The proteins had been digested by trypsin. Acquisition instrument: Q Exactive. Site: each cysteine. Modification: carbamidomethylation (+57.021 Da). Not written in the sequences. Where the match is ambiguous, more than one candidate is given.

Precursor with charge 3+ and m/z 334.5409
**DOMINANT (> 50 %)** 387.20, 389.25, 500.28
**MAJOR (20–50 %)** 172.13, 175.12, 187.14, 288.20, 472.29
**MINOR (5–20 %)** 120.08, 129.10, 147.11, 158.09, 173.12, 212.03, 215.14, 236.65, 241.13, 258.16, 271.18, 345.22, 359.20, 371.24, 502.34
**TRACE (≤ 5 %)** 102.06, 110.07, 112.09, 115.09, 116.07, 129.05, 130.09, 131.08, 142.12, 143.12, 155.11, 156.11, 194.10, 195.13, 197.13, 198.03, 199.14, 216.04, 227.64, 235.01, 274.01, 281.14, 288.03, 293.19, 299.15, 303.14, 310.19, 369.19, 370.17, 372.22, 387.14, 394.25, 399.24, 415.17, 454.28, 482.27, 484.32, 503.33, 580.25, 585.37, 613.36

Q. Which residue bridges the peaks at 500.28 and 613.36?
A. A residue mass of 113.08, that of leucine or isoleucine (L/I), matches the observed gap of 113.08.

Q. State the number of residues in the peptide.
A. The peptide has 8 residues.

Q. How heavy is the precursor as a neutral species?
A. 1000.601 Da, found by subtracting 1.00728 from the m/z and multiplying the difference by 3.

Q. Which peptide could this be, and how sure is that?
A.
1) TRELITLR: 0.99

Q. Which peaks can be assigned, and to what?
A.
102.06: imm E
112.09: imm R-NH3
158.09: y1-NH3
175.12: y1
187.14: IT-CO internal
194.10: b3++
195.13: y3++
197.13: IT-H2O internal
215.14: IT internal
241.13: b2-NH3
258.16: b2
271.18: y2-NH3
288.20: y2
359.20: a3
369.19: b3-H2O
370.17: b3-NH3
371.24: y3-H2O
372.22: y3-NH3
387.20: b3
389.25: y3
399.24: REL internal
472.29: a4
482.27: b4-H2O
484.32: y4-H2O
500.28: b4
502.34: y4
585.37: a5
613.36: b5

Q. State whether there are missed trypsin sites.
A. The chain stayed uncut after R2, which makes 1.

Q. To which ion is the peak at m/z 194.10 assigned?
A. m/z 194.10 is b3++: the first 3 residues (TRE), charge 2+.

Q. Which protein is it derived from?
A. Signal-induced proliferation-associated 1-like protein 3 (Sipa1l3, G3X9J0), residues 547 to 554.